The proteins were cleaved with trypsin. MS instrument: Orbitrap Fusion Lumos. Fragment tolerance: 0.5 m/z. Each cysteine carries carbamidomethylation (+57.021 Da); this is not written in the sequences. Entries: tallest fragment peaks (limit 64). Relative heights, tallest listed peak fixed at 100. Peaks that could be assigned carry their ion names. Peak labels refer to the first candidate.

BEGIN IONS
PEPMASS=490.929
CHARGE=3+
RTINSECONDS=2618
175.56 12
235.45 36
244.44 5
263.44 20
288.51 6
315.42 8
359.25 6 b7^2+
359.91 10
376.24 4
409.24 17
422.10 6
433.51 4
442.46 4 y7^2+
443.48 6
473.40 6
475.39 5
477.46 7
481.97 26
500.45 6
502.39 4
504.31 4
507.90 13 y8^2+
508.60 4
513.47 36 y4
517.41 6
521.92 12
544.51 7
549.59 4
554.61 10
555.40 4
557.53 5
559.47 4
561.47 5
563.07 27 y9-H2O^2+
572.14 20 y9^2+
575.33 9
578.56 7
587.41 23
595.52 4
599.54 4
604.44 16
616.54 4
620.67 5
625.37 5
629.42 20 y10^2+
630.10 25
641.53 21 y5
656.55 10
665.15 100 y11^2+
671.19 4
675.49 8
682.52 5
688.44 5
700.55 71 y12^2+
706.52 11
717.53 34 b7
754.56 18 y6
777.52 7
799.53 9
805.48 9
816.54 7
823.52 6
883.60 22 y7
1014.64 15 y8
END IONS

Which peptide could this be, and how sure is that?
AAADQMEIKPLQR [99%]

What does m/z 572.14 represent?
m/z: 572.14 | Ion: y9^2+ | Description: the last 9 residues (QMEIKPLQR), charge 2+

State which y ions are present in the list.
y4, y5, y6, y7, y8, y9, y10, y11 and y12.

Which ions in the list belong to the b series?
b7.

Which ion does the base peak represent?
Ion y11^2+ is the peak at m/z 665.15: the last 11 residues (ADQMEIKPLQR), charge 2+.